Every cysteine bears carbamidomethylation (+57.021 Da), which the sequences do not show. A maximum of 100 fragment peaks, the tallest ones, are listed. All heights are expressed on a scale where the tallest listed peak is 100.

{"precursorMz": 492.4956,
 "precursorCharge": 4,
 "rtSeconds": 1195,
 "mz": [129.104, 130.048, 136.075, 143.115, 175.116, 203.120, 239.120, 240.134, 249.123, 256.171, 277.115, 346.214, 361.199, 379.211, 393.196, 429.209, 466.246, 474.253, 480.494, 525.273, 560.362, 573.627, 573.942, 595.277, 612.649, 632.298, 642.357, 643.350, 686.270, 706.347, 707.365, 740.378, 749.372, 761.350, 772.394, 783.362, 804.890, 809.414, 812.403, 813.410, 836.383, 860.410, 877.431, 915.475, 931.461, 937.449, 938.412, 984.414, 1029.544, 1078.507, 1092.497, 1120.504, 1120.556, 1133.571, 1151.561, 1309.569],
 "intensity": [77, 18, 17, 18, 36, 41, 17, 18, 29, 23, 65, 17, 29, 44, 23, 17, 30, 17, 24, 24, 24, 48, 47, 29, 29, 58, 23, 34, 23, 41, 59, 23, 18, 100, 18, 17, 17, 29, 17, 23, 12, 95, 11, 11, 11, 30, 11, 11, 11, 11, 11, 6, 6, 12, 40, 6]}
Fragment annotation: 175.116: y(1), 632.298: y(5), 761.350: y(6), 860.410: y(7), 1151.561: y(9), 740.378: y(12)++, 804.890: y(13)++, 612.649: y(15)+++, 783.362: b(13)++, 1133.571: y(9)-H2O, 203.120: a(2), 136.075: Imm-Y
Candidate sequences:
1) MVQEAEKYKVEDDVQR (confidence 0.99)
Formula: C83H135N23O30S
Theoretical neutral mass: 1965.9466 Da
Error: +3.4 ppm
Bonds covered: 9 of 15
Neutral mass: 1965.953 Da

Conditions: The biological material was derived from Cyprinus carpio. Sample conditions: material: skin mucus; treatment: Ichthyophthirius multifiliis exposure by cohabitation; time: 1 day post-exposure; group: exposed 1 day. The peptides come from proteins digested with trypsin. MS used: TripleTOF 5600.